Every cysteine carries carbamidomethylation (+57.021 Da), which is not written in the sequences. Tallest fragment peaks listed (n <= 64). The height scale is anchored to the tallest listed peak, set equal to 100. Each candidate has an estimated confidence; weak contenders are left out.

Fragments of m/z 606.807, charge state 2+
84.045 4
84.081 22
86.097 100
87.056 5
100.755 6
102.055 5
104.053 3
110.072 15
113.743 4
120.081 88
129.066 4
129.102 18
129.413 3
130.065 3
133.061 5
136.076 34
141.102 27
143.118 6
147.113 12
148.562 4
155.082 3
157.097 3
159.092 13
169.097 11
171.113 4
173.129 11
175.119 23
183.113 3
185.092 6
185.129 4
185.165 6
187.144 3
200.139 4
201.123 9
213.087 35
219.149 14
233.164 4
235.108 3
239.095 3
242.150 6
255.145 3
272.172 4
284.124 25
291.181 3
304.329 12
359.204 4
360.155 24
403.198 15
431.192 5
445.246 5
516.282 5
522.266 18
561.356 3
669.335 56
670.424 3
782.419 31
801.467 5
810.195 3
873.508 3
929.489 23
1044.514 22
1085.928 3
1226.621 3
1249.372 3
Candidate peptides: {"APDFIFYSPR": "99%"}
Explained intensity: 68%
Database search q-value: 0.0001
Measured neutral mass: 1211.599 Da
Fragment assignments:
86.097	immonium L/I
120.081	immonium F
136.076	immonium Y
141.102	a2
157.097	int SP-CO
169.097	b2
175.119	y1
185.092	int SP
213.087	int PD
255.145	y2-NH3
272.172	y2
284.124	b3
359.204	y3
360.155	int PDF
403.198	a4
431.192	b4
522.266	y4
669.335	y5
782.419	y6
929.489	y7
1044.514	y8

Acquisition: Enzyme used for proteolysis: trypsin. These spectra were measured on Q Exactive.